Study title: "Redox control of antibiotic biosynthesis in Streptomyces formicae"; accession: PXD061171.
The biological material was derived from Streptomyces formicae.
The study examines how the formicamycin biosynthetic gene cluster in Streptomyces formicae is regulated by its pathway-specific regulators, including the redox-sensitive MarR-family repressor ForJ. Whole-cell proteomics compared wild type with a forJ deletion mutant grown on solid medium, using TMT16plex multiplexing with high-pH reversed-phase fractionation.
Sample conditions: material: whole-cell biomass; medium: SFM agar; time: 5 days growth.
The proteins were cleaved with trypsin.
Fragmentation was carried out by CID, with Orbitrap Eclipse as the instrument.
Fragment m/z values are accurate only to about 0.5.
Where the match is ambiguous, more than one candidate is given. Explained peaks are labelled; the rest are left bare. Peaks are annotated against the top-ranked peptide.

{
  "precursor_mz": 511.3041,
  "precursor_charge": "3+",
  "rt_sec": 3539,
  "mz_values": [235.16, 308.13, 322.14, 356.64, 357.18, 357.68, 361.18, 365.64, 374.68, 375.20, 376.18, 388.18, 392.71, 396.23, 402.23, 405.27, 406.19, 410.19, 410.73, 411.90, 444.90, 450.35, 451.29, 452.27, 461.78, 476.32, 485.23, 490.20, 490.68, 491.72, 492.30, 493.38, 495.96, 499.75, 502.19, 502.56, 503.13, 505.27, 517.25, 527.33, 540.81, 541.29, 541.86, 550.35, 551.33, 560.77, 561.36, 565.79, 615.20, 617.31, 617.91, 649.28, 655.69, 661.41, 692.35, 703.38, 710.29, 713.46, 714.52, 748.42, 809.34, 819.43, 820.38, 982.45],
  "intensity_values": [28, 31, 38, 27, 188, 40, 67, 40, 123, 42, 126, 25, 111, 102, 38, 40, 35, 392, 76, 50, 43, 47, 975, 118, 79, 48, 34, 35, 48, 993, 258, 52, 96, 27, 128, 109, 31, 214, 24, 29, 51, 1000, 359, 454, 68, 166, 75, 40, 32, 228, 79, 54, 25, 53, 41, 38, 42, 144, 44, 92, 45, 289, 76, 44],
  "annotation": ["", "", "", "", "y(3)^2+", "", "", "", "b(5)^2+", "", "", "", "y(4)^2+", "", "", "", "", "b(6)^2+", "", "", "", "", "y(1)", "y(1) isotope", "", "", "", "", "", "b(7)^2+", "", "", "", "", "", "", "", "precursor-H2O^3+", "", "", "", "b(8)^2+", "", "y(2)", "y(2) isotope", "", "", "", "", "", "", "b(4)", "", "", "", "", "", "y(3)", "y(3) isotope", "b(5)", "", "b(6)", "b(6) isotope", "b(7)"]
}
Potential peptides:
- (tmtpro)-TGDAVAYVK(tmtpro) (prob. 99%)
Mods: a TMTpro tag on the N-terminus and a TMTpro tag on K9
Elemental formula: C57[13C]14H116N12[15N]4O20
Backbone bonds with an ion: 5 of 8
Protein match: Putative citrate synthase 2 (KY5_3574, A0A291QAD6)
Taxon: Streptomyces formicae